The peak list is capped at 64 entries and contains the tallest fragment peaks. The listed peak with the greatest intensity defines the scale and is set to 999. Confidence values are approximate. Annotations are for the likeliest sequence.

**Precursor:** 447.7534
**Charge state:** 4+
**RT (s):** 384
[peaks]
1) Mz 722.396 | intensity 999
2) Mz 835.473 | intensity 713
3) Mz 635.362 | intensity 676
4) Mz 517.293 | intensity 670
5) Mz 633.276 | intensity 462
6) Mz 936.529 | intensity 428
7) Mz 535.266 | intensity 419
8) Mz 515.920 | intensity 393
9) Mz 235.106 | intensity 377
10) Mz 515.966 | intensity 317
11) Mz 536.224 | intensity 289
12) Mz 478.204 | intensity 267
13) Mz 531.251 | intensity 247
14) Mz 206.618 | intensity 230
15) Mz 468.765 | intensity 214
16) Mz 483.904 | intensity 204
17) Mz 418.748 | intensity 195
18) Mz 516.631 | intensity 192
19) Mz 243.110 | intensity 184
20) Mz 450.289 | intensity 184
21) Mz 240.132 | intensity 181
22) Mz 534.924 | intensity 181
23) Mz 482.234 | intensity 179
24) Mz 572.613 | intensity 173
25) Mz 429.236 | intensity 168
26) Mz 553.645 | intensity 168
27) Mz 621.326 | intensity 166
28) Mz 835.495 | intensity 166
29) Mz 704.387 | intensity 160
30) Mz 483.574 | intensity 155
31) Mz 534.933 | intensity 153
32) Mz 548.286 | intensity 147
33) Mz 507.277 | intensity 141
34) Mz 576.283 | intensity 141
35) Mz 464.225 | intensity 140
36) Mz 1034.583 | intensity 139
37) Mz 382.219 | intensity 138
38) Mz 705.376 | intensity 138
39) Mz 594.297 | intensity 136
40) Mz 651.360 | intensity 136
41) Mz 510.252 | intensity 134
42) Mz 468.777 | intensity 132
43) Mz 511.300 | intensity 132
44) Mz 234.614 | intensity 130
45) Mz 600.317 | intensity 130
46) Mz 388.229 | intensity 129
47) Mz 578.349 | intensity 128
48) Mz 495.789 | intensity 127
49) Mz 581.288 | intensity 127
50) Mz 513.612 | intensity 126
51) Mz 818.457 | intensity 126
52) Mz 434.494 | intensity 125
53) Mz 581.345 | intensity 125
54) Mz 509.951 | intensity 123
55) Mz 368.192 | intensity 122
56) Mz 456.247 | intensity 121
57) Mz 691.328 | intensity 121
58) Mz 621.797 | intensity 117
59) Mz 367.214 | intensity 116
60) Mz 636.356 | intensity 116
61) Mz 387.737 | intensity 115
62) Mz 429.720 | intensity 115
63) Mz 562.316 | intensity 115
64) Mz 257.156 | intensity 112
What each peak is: b2 243.110, y3 450.289, int(PTLSG) 456.247, y8++ 468.765, b4-NH3 482.234, y13+++ 515.966, y9++ 517.293, y4 578.349, y10++ 581.345, y5 635.362, y11-H2O++ 636.356, y6-H2O 704.387, y6-NH3 705.376, y6 722.396, y7-NH3 818.457, y7 835.473, y8 936.529
Proposed sequence: NQKQQKPTLSGQRFK, probability 99%
Formula: C77H130N26O23 | Error: +2.4 ppm | Protein: eIF5-mimic protein 2 (Bzw1, Q9CQC6) | Residues: 3-17

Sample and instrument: The sample was obtained from Mus musculus. Conditions of this sample: material: kidney; extract: endogenous peptide extract. Proteolytic digestion was not part of the sample preparation. Measurements were performed with timsTOF HT as the instrument.